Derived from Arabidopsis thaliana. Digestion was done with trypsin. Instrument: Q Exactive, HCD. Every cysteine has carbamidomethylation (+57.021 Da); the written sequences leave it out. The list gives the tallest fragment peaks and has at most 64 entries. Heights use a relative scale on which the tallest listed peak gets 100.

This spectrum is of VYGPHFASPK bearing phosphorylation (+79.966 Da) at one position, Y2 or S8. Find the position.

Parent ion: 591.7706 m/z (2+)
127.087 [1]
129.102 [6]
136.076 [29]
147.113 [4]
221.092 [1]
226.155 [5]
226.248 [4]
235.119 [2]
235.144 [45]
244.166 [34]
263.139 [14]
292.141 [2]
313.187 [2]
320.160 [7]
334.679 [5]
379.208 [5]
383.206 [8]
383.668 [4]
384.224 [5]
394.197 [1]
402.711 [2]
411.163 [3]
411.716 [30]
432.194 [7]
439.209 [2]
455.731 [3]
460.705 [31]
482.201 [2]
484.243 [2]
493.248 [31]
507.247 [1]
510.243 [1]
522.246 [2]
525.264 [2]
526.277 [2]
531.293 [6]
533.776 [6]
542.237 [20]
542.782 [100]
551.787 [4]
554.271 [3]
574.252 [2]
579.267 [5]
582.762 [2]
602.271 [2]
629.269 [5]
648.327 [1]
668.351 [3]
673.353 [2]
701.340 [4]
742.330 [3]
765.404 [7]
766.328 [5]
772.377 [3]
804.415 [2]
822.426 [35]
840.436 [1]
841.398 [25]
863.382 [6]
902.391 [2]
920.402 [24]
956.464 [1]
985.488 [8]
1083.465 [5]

b2 at 263.139, y8 2+ at 460.705 and y8 at 920.402 will fit S8 but will not fit Y2. S8 bears the modification, and the peptide is VYGPHFAS[Phospho]PK.

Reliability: 0.99
Fragment assignments:
147.11,y1
244.17,y2
411.16,y3
482.20,y4
629.27,y5
766.33,y6
383.67,y6 2+
863.38,y7
432.19,y7 2+
920.40,y8
460.71,y8 2+
1083.47,y9
542.24,y9 2+
263.14,b2
320.16,b3
554.27,b5
701.34,b6
772.38,b7
129.10,y1-H2O
226.16,y2-H2O
313.19,y3-H3PO4
384.22,y4-H3PO4
531.29,y5-H3PO4
668.35,y6-H3PO4
334.68,y6-H3PO4 2+
765.40,y7-H3PO4
383.21,y7-H3PO4 2+
822.43,y8-H3PO4
902.39,y8-H2O
411.72,y8-H3PO4 2+
985.49,y9-H3PO4
493.25,y9-H3PO4 2+
841.40,b8-H3PO4
235.14,a2
526.28,a5
542.78,precursor-H3PO4 2+
582.76,precursor-H2O 2+
221.09,internal YG
235.12,internal PH
292.14,internal GPH
439.21,internal GPHF
136.08,Imm-Y